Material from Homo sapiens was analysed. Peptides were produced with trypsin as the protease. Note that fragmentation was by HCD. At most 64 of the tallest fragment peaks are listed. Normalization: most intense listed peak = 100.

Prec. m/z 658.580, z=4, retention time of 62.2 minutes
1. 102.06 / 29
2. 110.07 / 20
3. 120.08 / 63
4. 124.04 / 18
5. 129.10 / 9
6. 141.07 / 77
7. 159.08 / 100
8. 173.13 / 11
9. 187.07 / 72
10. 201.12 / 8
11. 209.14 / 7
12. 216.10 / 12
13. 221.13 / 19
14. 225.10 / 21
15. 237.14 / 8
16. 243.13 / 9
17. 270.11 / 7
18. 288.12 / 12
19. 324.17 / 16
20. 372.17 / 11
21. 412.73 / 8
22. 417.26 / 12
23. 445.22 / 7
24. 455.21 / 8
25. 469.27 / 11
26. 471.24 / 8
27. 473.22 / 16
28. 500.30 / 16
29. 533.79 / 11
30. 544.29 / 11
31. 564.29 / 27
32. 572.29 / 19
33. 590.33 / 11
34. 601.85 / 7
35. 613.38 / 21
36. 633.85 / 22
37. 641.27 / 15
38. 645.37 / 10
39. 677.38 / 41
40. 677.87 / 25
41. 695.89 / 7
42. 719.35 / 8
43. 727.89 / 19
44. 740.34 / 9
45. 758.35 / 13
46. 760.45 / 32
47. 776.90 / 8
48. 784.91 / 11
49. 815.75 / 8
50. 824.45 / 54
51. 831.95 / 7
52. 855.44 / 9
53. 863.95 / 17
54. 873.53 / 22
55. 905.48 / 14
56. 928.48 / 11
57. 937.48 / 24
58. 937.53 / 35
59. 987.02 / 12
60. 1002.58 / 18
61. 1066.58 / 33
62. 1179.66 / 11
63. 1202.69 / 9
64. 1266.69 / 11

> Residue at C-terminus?
Lysine, i.e. K.

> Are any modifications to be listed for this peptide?
Yes, modified as follows: oxidation on M20.

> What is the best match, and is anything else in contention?
GETFSHVFGTNTSSLELFLM[Oxidation]NRK
Confidence: confident

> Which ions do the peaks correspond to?
102.06 -> imm. E; 110.07 -> imm. H; 120.08 -> imm. F; 129.10 -> y1-H2O; 159.08 -> a2; 173.13 -> int SL-CO; 187.07 -> b2; 201.12 -> int SL; 209.14 -> int HV-CO; 216.10 -> int TN; 225.10 -> int SH; 237.14 -> int HV; 243.13 -> int LE; 270.11 -> b3-H2O; 288.12 -> b3; 324.17 -> int SHV; 372.17 -> int FSH; 412.73 -> y6²⁺; 417.26 -> y3; 469.27 -> y7²⁺; 471.24 -> int FSHV; 473.22 -> int TFSH; 500.30 -> y4-CH4SO; 533.79 -> y8²⁺; 564.29 -> y4; 590.33 -> y9²⁺; 601.85 -> y10-CH4SO²⁺; 613.38 -> y5-CH4SO; 633.85 -> y10²⁺; 641.27 -> b6-H2O; 677.38 -> y5; 695.89 -> y12-CH4SO²⁺; 727.89 -> y12²⁺; 740.34 -> b7-H2O; 758.35 -> b7; 760.45 -> y6-CH4SO; 784.91 -> y13²⁺; 815.75 -> y21³⁺; 824.45 -> y6; 831.95 -> y15-CH4SO²⁺; 855.44 -> y15-NH3²⁺; 863.95 -> y15²⁺; 873.53 -> y7-CH4SO; 905.48 -> y16-CH4SO²⁺; 928.48 -> y16-H2O²⁺; 937.48 -> y16²⁺; 937.53 -> y7; 987.02 -> y17²⁺; 1002.58 -> y8-CH4SO; 1066.58 -> y8; 1179.66 -> y9; 1202.69 -> y10-CH4SO; 1266.69 -> y10

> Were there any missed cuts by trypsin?
Yes, 1; the enzyme did not cut after R22.

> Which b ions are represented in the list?
b2, b3 and b7.

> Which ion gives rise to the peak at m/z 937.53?
mz=937.53; ion=y7; description=the last 7 residues (LFLMNRK), charge 1+